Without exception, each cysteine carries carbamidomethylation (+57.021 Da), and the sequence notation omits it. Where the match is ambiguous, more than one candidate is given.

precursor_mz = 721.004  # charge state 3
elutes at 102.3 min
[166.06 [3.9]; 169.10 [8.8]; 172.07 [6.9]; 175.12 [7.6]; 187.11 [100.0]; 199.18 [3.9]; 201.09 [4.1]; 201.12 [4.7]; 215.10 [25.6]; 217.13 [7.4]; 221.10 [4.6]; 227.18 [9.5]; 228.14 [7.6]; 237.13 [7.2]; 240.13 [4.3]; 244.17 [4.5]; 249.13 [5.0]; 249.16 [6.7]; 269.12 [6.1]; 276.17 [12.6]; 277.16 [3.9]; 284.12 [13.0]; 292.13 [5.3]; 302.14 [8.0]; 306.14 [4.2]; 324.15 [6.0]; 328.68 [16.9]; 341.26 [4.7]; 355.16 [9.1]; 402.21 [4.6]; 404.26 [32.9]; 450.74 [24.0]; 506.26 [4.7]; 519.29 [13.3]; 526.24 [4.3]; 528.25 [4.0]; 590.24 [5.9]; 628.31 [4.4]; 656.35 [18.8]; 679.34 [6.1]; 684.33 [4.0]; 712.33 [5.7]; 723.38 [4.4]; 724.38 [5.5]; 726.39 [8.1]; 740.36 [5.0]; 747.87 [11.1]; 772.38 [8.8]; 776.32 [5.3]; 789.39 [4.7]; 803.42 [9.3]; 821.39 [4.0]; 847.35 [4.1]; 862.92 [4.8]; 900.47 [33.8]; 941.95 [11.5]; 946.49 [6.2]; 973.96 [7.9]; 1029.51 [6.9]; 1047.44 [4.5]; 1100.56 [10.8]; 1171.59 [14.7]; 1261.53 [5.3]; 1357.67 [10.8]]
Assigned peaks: [(404.26, "y3"), (519.29, "y4"), (656.35, "y5"), (328.68, "y5^2"), (803.42, "y6"), (402.21, "y6^2"), (900.47, "y7"), (450.74, "y7^2"), (1029.51, "y8"), (1100.56, "y9"), (1171.59, "y10"), (1357.67, "y11"), (679.34, "y11^2"), (747.87, "y12^2"), (821.39, "y13^2"), (973.96, "y16^2"), (215.10, "b2"), (302.14, "b3"), (1261.53, "b11"), (506.26, "y8-H2O^2"), (789.39, "y13-CH4SO^2"), (941.95, "y16-CH4SO^2"), (284.12, "b3-H2O"), (355.16, "b4-H2O"), (187.11, "a2"), (201.09, "internal AE"), (306.14, "internal SAF"), (324.15, "internal HW")]
Peptide call: DVSAFM[Oxidation]HWAAEPFHDTRK
Posterior probability: 99%
Close rivals: nothing close
Elemental formula: C97H137N27O28S | Share of listed intensity explained: 67% | Cleavages seen: 13 of 17 | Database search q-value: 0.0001 | Source protein: Cytochrome c domain-containing protein (cyc-1, Q18853) | Protein's organism: Caenorhabditis elegans | Precursor neutral mass: 2159.990 Da

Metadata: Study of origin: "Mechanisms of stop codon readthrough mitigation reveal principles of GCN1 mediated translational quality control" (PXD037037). The study covers Caenorhabditis elegans and Homo sapiens. The digestion used trypsin. Fragmentation was carried out by HCD, with Q Exactive HF as the instrument.